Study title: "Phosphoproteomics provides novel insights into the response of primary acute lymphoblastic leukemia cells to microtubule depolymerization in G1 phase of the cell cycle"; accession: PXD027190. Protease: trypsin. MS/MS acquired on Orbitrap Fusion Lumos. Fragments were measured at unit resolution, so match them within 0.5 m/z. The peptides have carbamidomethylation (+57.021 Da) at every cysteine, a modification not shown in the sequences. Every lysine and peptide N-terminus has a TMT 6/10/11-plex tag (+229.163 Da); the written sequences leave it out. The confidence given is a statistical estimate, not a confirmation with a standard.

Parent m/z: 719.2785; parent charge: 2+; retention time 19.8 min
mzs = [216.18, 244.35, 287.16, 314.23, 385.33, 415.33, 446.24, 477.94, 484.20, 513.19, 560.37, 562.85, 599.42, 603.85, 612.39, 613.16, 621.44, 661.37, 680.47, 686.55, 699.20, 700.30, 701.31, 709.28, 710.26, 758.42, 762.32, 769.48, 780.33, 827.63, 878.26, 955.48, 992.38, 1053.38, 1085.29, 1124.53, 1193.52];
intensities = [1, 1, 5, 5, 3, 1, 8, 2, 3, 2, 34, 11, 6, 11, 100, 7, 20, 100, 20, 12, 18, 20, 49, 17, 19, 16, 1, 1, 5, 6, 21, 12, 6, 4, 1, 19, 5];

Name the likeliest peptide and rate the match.
  SENPTS[Phospho]QAS[Phospho]Q, 0.90
  SENPT[Phospho]SQAS[Phospho]Q, 0.10

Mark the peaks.
216.18 = y2-98; 287.16 = y3-98; 314.23 = y2; 385.33 = y3; 415.33 = y4-98; 446.24 = b2; 513.19 = y4; 560.37 = b3; 710.26 = prec-18^2; 758.42 = b5; 780.33 = y7-98; 827.63 = b6-98; 878.26 = y7; 955.48 = b7-98; 992.38 = y8; 1053.38 = b7; 1124.53 = b8; 1193.52 = b9-98

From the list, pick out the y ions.
y2, y3, y4, y7 and y8.